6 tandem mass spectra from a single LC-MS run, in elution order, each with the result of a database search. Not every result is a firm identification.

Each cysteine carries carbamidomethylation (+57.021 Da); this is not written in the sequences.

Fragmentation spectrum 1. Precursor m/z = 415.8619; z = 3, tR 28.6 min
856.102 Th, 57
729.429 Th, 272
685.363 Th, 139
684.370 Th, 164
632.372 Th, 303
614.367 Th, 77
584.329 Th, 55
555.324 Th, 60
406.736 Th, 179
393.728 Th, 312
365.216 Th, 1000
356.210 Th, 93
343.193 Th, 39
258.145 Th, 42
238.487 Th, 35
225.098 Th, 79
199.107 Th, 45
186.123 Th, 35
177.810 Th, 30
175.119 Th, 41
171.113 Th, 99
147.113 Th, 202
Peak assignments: none made
Leading candidate: no reliable match

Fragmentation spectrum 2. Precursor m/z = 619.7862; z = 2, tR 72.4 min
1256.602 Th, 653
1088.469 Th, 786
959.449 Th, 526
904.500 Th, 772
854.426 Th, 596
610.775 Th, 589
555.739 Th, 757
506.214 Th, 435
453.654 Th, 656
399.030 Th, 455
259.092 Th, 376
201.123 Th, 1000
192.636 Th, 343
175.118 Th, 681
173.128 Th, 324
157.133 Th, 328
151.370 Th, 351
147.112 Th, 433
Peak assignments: none made
Leading candidate: not identified

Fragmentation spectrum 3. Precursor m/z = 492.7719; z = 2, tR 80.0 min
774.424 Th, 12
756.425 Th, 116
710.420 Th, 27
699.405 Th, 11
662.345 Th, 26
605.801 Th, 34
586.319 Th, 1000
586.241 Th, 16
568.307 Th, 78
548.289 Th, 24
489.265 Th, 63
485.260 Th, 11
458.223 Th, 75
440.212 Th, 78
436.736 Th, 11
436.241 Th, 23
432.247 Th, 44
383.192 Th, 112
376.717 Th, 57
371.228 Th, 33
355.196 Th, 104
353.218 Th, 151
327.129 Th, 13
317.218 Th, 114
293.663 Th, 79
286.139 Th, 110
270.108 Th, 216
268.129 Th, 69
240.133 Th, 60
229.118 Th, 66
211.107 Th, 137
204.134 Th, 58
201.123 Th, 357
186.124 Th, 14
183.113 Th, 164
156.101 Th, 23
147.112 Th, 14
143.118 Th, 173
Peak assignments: none made
Leading candidate: no reliable match

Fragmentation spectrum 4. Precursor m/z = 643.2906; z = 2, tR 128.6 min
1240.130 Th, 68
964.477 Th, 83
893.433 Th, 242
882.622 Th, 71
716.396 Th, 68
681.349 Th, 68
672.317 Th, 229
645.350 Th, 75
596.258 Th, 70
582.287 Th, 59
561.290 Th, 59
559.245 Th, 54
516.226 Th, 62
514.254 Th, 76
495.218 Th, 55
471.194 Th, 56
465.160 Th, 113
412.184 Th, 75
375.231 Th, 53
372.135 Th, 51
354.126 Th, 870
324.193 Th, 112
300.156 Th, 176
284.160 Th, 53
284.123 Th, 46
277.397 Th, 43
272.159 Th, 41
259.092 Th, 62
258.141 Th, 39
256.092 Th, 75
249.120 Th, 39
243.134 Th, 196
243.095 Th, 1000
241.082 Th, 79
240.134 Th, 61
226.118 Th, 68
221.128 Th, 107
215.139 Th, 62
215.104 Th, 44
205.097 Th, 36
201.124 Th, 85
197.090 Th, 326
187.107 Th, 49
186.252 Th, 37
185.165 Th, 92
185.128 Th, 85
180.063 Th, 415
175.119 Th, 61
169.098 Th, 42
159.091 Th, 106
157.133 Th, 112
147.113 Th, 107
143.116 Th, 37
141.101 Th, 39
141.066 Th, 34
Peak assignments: none made
Leading candidate: no peptide assigned

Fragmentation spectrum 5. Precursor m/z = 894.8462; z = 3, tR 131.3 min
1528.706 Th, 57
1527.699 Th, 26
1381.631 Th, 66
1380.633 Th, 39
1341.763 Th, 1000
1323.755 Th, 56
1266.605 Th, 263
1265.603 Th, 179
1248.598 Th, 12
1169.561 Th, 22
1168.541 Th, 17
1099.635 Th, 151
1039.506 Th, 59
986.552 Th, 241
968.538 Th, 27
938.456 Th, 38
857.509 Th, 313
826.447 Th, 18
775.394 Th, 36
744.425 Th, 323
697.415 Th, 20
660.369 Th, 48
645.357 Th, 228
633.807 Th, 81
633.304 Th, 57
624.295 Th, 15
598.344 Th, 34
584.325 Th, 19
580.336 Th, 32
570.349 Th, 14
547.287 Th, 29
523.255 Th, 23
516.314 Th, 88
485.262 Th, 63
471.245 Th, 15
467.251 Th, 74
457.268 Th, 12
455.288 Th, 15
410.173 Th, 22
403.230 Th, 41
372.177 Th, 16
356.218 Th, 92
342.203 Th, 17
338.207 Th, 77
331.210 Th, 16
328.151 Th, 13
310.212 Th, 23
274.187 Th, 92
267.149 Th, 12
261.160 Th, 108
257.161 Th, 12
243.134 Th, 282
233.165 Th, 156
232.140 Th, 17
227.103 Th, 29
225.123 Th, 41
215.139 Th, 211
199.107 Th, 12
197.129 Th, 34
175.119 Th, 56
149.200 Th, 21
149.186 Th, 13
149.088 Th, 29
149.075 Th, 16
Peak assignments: none made
Leading candidate: no confident match
A peptide near this m/z would explain some peaks: LFFDPETYDLSEVGR, charge 2, m/z 894.43; its peaks: y(1) 175.119, y(2) 232.140, b(2) 261.160, y(3) 331.210, b(4) 523.255, y(5) 547.287, y(6) 660.369, y(7) 775.394, y(8) 938.456, y(9) 1039.506, y(10) 1168.541, y(11) 1265.603, y(12) 1380.633, y(13) 1527.699

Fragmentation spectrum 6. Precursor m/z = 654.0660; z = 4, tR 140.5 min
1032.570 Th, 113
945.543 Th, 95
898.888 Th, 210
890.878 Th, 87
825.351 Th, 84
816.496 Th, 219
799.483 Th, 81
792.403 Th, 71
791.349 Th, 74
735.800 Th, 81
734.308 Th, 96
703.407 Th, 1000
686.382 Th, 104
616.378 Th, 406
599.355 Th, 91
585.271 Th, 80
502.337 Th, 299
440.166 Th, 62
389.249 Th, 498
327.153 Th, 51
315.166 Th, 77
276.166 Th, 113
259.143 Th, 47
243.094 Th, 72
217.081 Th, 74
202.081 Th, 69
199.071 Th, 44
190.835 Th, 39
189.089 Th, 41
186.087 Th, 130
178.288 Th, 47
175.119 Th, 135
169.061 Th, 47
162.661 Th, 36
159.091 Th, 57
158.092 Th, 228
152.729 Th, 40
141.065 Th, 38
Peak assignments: none made
Leading candidate: no peptide assigned

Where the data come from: Sample details: organism: Bdellovibrio bacteriovorus; material: cells; extract: whole cell extract; method: Q Exactive, HCD, 120 min gradient. Protease used: trypsin. The data were collected using HCD fragmentation.